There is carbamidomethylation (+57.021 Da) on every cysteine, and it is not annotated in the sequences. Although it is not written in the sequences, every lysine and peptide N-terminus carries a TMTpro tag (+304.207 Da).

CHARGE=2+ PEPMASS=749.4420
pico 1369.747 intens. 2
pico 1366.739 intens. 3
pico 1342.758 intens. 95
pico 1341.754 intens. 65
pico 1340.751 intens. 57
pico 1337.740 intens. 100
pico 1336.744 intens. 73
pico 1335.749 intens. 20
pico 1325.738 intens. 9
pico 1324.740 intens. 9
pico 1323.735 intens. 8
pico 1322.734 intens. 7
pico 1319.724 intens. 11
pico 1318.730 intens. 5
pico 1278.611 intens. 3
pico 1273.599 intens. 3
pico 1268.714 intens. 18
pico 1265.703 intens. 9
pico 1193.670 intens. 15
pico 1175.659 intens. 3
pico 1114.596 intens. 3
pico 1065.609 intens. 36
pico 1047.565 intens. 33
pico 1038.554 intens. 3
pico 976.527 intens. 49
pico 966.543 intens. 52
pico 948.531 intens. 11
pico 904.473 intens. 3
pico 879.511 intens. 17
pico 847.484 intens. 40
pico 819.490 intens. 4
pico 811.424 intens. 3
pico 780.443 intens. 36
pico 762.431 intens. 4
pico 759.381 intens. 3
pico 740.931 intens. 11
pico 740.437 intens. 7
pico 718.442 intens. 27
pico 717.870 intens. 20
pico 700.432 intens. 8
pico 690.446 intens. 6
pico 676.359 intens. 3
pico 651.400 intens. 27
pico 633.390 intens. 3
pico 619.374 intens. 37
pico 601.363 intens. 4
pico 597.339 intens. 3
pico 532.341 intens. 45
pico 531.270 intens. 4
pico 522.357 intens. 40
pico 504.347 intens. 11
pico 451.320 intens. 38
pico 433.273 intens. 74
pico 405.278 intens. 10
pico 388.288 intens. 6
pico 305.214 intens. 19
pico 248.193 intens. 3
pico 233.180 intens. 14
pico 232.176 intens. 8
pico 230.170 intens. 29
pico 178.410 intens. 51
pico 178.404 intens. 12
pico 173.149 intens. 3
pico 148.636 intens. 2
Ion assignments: 451.320: y1+ +K, 522.357: y2+ +A, 651.400: y3+ +E, 780.443: y4+ +E, 879.511: y5+ +V, 966.543: y6+ +S, 1065.609: y7+ +V, 433.273: b1+ +Q, 532.341: b2+ +V, 619.374: b3+ +S, 718.442: b4+ +V, 847.484: b5+ +E, 976.527: b6+ +E, 1047.565: b7+ +A, 633.390: y3-H2O+, 762.431: y4-H2O+, 948.531: y6-H2O+, 601.363: b3-H2O+, 700.432: b4-H2O+, 405.278: a1+, 504.347: a2+, 690.446: a4+, 819.490: a5+, 740.437: parent-H2O++, 740.931: parent-NH3++, 305.214: whole tag
Candidate: QVSVEEAK (very high, 99%)
Mass error: -0.1 ppm | Intensity explained: 48% | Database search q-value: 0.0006 | Protein's organism: Homo sapiens | Observed mass: 1496.869 Da | Order not fixed by the main ion series: none

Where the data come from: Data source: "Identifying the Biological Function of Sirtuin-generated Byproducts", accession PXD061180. The origin of the sample is Homo sapiens. Sample details: strain: HCT116; material: cell lysate; extract: soluble fraction after 48-58 °C heat gradient; multiplexed treatments: water control, O-acetyl-ADP-ribose, ADP-ribose, nicotinamide, NAD, AMP (1 mM each). Digestion of the proteins employed trypsin. Spectra were recorded on Orbitrap Fusion Lumos using HCD fragmentation.